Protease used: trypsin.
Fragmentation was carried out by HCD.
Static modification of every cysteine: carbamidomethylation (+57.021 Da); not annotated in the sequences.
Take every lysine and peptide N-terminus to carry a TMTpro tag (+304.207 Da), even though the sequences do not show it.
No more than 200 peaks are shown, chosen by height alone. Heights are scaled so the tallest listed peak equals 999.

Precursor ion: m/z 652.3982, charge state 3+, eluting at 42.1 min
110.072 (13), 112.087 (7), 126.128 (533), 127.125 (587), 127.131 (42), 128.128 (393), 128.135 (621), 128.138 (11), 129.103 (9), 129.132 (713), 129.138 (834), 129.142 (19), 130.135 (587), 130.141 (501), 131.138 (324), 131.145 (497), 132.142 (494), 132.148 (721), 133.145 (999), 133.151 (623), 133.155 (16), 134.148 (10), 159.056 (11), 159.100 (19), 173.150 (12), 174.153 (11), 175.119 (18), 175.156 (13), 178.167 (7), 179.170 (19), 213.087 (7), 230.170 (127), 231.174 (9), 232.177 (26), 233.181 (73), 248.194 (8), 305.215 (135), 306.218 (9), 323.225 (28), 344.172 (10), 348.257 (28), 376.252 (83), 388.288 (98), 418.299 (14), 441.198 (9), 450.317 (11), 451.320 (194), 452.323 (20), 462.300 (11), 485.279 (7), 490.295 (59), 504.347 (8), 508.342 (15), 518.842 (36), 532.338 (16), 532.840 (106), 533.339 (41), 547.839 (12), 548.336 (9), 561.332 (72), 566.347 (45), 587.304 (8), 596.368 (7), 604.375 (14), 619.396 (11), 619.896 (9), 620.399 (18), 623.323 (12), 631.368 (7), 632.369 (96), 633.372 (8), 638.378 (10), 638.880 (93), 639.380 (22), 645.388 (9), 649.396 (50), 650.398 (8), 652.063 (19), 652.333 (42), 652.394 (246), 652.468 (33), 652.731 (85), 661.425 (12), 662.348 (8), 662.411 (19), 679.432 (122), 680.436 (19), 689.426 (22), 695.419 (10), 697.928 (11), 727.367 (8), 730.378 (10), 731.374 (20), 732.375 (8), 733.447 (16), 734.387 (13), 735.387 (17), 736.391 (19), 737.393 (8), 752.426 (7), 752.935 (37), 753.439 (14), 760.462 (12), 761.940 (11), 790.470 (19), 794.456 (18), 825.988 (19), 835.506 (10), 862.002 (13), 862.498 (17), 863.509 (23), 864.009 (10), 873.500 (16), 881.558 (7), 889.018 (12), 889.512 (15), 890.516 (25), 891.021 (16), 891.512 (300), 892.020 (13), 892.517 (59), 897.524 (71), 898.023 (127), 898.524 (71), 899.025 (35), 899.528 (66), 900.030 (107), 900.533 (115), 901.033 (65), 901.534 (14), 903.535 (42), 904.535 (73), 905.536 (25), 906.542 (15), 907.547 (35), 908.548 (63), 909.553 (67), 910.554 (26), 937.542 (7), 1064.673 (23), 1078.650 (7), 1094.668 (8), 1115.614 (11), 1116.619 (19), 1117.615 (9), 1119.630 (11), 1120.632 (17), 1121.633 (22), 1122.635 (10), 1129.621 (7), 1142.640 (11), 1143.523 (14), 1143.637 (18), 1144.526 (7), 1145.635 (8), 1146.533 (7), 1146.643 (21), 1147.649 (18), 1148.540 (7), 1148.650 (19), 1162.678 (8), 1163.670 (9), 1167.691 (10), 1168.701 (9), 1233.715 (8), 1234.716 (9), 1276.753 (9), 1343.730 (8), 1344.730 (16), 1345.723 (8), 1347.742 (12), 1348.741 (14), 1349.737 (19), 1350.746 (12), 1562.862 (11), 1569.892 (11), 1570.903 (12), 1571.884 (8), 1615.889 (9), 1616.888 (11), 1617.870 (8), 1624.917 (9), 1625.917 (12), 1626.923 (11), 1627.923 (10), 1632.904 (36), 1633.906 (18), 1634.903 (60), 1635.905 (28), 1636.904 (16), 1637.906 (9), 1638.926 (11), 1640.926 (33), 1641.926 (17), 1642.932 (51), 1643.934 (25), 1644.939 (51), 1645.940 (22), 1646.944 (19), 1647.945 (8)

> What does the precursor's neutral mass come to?
(m/z − 1.00728) × 3 = 1954.173 Da.

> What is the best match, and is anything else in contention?
ANAAKPDLDK
Posterior probability: 99%

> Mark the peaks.
126.128 (reporter ion), 127.125 (reporter ion), 127.131 (reporter ion), 128.128 (reporter ion), 128.135 (reporter ion), 128.138 (reporter ion), 129.132 (reporter ion), 129.138 (reporter ion), 129.142 (reporter ion), 130.135 (reporter ion), 130.141 (reporter ion), 131.138 (reporter ion), 131.145 (reporter ion), 132.142 (reporter ion), 132.148 (reporter ion), 133.145 (reporter ion), 133.151 (reporter ion), 133.155 (reporter ion), 134.148 (reporter ion), 305.215 (whole tag), 306.218 (whole tag M+1), 348.257 (a1), 376.252 (b1), 441.198 (int PDLD), 451.320 (y1), 452.323 (y1 M+1), 462.300 (a2), 490.295 (b2), 532.840 (b5²⁺), 533.339 (b5²⁺ M+1), 548.336 (y2-H2O), 561.332 (b3), 566.347 (y2), 604.375 (a4), 632.369 (b4), 633.372 (b4 M+1), 638.880 (b7²⁺), 639.380 (b7²⁺ M+1), 645.388 (int KPD), 652.394 (prec³⁺), 652.731 (prec³⁺ M+1), 661.425 (y3-H2O), 662.411 (y6²⁺), 679.432 (y3), 680.436 (y3 M+1), 689.426 (int NAAK), 695.419 (b8²⁺), 697.928 (y7²⁺), 733.447 (y8²⁺), 752.935 (b9²⁺), 753.439 (b9²⁺ M+1), 790.470 (y9²⁺), 794.456 (y4), 873.500 (y5-H2O), 891.512 (y5), 892.517 (y5 M+1), 1064.673 (b5), 1276.753 (b7)

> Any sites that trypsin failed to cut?
No missed cleavages.

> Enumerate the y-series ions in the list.
y1, y2, y3, y4, y5, y6, y7, y8 and y9.

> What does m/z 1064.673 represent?
You are looking at b5 at m/z 1064.673, which corresponds to the first 5 residues (ANAAK), charge 1+.